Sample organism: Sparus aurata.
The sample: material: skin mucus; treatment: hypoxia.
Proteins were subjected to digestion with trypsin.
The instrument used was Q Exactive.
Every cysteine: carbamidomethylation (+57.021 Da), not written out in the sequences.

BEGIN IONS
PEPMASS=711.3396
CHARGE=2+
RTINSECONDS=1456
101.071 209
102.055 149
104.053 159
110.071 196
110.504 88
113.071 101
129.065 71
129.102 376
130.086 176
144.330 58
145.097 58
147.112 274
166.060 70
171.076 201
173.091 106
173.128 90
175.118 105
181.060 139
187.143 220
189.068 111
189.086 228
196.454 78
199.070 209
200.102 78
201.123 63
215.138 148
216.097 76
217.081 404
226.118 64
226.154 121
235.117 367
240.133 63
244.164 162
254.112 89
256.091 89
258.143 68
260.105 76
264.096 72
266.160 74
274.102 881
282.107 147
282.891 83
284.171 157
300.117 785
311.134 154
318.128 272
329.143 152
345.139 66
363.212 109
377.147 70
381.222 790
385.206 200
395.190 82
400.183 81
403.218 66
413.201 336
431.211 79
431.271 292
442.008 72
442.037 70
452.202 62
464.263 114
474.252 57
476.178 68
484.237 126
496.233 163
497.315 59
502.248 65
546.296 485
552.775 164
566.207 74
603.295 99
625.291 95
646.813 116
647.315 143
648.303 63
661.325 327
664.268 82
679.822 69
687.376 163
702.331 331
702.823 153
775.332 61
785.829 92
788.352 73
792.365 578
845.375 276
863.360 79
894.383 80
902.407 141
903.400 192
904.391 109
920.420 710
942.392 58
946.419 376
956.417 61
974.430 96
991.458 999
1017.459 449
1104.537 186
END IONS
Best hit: ESTLAQMDDRQK
Match probability: 0.99
Modifications: none
Chemical formula: C56H96N18O23S
Monoisotopic mass: 1420.6616 Da
Precursor neutral mass: 1420.665 Da
Explained peaks: 147.112 (y(1)) | 431.271 (y(3)) | 546.296 (y(4)) | 661.325 (y(5)) | 792.365 (y(6)) | 920.420 (y(7)) | 991.458 (y(8)) | 496.233 (y(8)²⁺) | 1104.537 (y(9)) | 552.775 (y(9)²⁺) | 603.295 (y(10)²⁺) | 646.813 (y(11)²⁺) | 217.081 (b(2)) | 318.128 (b(3)) | 431.211 (b(4)) | 502.248 (b(5)) | 129.102 (y(1)-H2O) | 130.086 (y(1)-NH3) | 258.143 (y(2)-NH3) | 775.332 (y(6)-NH3) | 902.407 (y(7)-H2O) | 903.400 (y(7)-NH3) | 452.202 (y(7)-NH3²⁺) | 974.430 (y(8)-NH3) | 199.070 (b(2)-H2O) | 300.117 (b(3)-H2O) | 413.201 (b(4)-H2O) | 484.237 (b(5)-H2O) | 102.055 (a(1)) | 189.086 (a(2)) | 403.218 (a(4)) | 474.252 (a(5)) | 702.331 (precursor-H2O²⁺) | 702.823 (precursor-NH3²⁺) | 187.143 (internal-TL-CO) | 200.102 (internal-AQ) | 215.138 (internal-TL) | 260.105 (internal-QM) | 101.071 (immonium Q) | 104.053 (immonium M) | 647.315 (y(11)²⁺+i)
Likely also present: TDGMATGYEDPHK (2+, m/z 711.30): 274.102 (b(3)) | 284.171 (y(2)) | 381.222 (y(3)) | 476.178 (b(5)) | 625.291 (y(5)) | 788.352 (y(6)) | 845.375 (y(7)) | 946.419 (y(8)) | 1017.459 (y(9))